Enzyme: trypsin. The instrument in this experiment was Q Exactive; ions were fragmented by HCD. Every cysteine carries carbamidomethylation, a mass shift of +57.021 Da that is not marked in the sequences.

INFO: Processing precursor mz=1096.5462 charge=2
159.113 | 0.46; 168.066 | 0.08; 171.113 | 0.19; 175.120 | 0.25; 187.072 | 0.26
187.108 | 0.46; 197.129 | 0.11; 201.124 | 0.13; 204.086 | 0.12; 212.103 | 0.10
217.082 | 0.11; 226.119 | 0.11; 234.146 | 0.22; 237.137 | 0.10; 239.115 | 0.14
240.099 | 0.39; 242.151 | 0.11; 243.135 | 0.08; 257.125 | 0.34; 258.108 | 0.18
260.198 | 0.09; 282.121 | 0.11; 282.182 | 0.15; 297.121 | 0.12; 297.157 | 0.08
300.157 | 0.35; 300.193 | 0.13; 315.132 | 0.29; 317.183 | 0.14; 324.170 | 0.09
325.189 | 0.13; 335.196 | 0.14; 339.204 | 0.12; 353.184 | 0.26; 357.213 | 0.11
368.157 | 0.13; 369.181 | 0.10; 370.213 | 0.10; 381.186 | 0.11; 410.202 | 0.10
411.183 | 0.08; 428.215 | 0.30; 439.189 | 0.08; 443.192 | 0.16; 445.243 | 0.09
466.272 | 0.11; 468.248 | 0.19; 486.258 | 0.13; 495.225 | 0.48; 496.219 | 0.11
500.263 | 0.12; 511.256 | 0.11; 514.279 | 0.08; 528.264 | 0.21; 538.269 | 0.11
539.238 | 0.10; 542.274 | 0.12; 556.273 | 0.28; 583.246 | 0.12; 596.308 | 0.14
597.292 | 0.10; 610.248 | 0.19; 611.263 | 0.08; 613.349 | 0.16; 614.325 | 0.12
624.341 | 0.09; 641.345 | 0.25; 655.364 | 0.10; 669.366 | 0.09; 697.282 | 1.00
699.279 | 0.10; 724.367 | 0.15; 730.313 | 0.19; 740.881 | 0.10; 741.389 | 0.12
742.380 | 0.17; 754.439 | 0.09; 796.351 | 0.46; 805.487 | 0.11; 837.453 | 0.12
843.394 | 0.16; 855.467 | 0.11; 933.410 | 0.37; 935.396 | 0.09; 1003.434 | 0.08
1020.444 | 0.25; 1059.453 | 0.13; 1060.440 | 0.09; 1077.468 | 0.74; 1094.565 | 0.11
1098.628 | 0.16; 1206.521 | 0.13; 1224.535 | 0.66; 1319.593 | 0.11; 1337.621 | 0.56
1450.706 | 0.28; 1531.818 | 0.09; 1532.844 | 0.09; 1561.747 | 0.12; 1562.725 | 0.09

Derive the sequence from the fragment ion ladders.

Precursor m/z 1096.5462 at 2+ works out to 2191.078 Da neutral mass.

y ladder, starting at 19.018 for water plus a proton, read from the C-terminus:
y2 234.146: +215.128 = tentatively K + S, order unknown
y3 335.196: +101.050 = T
y4 495.225: +160.029 = C(+57.02)
y5 610.248: +115.023 = D
y6 697.282: +87.034 = S
y7 796.351: +99.069 = V
y8 933.410: +137.059 = H
y9 1020.444: +87.034 = S
y10 1077.468: +57.024 = G
y11 1224.535: +147.067 = F
y12 1337.621: +113.086 = L/I
y13 1450.706: +113.085 = L/I
Difference between MH+ and the last y ion: 741.38 = a stretch that the mass alone does not identify

Reading the b ions from the N-terminus, with a proton (1.007) as the start:
b2 187.108: +186.101 = tentatively S + V, order unknown
b3 300.193: +113.085 = L/I
b4 357.213: +57.020 = G
b5 486.258: +129.045 = E
b7 742.380: +256.122 = tentatively Q + Q
b8 855.467: +113.087 = L/I

From these steps alone: [186.101 Da]LGE[256.122 Da]LLFGSHVSDCT[215.128 Da]. Mass does not tell L from I, so L stands for either.

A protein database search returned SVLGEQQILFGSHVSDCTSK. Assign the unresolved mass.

The gap of 186.101 is SV, calculated 186.100.
The gap of 256.122 is QQ, calculated 256.117.
The gap of 215.128 is SK, calculated 215.127.
Its calculated mass is 2191.058 Da, and the precursor gives 2191.078.

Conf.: 0.99
Ion assignments: a(2) = 159.113; LG internal = 171.113; GE internal = 187.072; b(2) = 187.108; y(2) = 234.146; HV internal = 237.137; EQ-H2O internal = 240.099; QI internal = 242.151; QQ internal = 257.125; EQ internal = 258.108; GSH internal = 282.121; b(3)-H2O = 282.182; GEQ-H2O internal = 297.121; LGE internal = 300.157; b(3) = 300.193; GEQ internal = 315.132; y(3)-H2O = 317.183; SHV internal = 324.170; y(3) = 335.196; b(4)-H2O = 339.204; b(4) = 357.213; QQI internal = 370.213; LGEQ internal = 428.215; GEQQ internal = 443.192; b(5)-H2O = 468.248; b(5) = 486.258; y(4) = 495.225; y(10)²⁺ = 539.238; b(6)-H2O = 596.308; b(6)-NH3 = 597.292; y(5) = 610.248; y(6) = 697.282; b(7)-H2O = 724.367; b(7) = 742.380; y(7) = 796.351; b(8)-H2O = 837.453; b(8) = 855.467; y(8) = 933.410; y(9) = 1020.444; y(10)-H2O = 1059.453; y(10)-NH3 = 1060.440; y(10) = 1077.468; y(11)-H2O = 1206.521; y(11) = 1224.535; y(12) = 1337.621; y(13) = 1450.706; y(14)-NH3 = 1561.747